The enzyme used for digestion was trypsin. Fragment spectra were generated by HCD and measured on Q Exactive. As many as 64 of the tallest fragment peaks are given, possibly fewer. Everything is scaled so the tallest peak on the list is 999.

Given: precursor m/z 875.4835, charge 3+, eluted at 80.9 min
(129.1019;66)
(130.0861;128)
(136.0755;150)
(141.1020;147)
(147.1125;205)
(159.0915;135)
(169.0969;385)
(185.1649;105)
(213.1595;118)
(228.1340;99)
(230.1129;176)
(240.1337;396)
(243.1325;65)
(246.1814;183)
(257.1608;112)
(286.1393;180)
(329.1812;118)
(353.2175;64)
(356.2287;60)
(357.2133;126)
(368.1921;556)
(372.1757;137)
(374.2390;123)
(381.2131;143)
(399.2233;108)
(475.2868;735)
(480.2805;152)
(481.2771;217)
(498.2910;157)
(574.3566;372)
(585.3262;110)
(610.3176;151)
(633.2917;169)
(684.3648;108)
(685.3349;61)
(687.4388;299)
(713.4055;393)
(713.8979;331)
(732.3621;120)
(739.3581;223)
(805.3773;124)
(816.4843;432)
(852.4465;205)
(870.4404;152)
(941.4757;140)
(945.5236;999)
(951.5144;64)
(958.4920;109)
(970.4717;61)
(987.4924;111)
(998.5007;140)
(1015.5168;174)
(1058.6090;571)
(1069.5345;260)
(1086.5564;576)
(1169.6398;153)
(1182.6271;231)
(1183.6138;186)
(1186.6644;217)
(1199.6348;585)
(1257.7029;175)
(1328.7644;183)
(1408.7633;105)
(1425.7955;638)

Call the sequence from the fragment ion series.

For precursor m/z 875.4835 and charge 3+: neutral mass 2623.429 Da.

y fragments, read from the C-terminus, starting with one water and one proton (19.018):
y1 147.1125: +128.0947 = K
y2 246.1814: +99.0689 = V
y3 374.2390: +128.0576 = Q
y4 475.2868: +101.0478 = T
y5 574.3566: +99.0698 = V
y6 687.4388: +113.0822 = L/I
y7 816.4843: +129.0455 = E
y8 945.5236: +129.0393 = E
y9 1058.6090: +113.0854 = L/I
y10 1186.6644: +128.0554 = Q
y11 1257.7029: +71.0385 = A
y13 1425.7955: +168.0926 = possibly A + P (order not shown)
Taking the last y ion from MH+ leaves 1198.64 = a gap, not read here

We read the b series from the N-terminus, starting from a proton (1.007):
b? 286.1393: +285.1320 = possibly E + R, or V + W (order not shown)
b? 399.2233: +113.0840 = L/I
b? 498.2910: +99.0677 = V
b? 958.4920: +460.2010 = a gap, not read here
b? 1015.5168: +57.0248 = G
b? 1086.5564: +71.0396 = A
b? 1199.6348: +113.0784 = L/I

Putting the steps together: {285.1320}LV{460.2010}GAL{168.0926}AQLEELVTQVK. This is not a full sequence. Any L could be I.

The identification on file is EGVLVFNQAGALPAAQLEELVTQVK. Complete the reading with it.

EGV accounts for the 285.1320 gap (calc. 285.132).
FNQA accounts for the 460.2010 gap (calc. 460.207).
PA accounts for the 168.0926 gap (calc. 168.090).
The whole peptide comes to 2623.422 Da, against 2623.429 measured.

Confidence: high, 99%
Identified fragments: 945.5236 -> y8; 475.2868 -> y4; 1425.7955 -> y13; 1199.6348 -> b12; 1086.5564 -> b11; 1058.6090 -> y9; 368.1921 -> internal PAAQ; 816.4843 -> y7; 240.1337 -> internal PAA; 713.4055 -> y13++; 169.0969 -> internal PA; 574.3566 -> y5; 687.4388 -> y6; 1069.5345 -> b11-NH3; 1186.6644 -> y10; 481.2771 -> internal PAAQL; 147.1125 -> y1; 246.1814 -> y2; 286.1393 -> b3; 230.1129 -> internal TQ; 1257.7029 -> y11; 1015.5168 -> b10; 498.2910 -> b5; 1169.6398 -> y10-NH3; 480.2805 -> b5-H2O; 870.4404 -> b8-NH3; 610.3176 -> internal PAAQLE; 141.1020 -> internal PA-CO; 381.2131 -> b4-H2O; 941.4757 -> b9-NH3; 998.5007 -> b10-NH3; 372.1757 -> internal LEE; 130.0861 -> y1-NH3; 357.2133 -> y3-NH3; 374.2390 -> y3; 213.1595 -> internal VL; 329.1812 -> internal VTQ; 585.3262 -> y10-NH3++; 958.4920 -> b9; 399.2233 -> b4; 1408.7633 -> y13-NH3; 185.1649 -> internal VL-CO; 228.1340 -> internal QV; 129.1019 -> y1-H2O; 243.1325 -> internal LE; 353.2175 -> internal ALPA; 356.2287 -> y3-H2O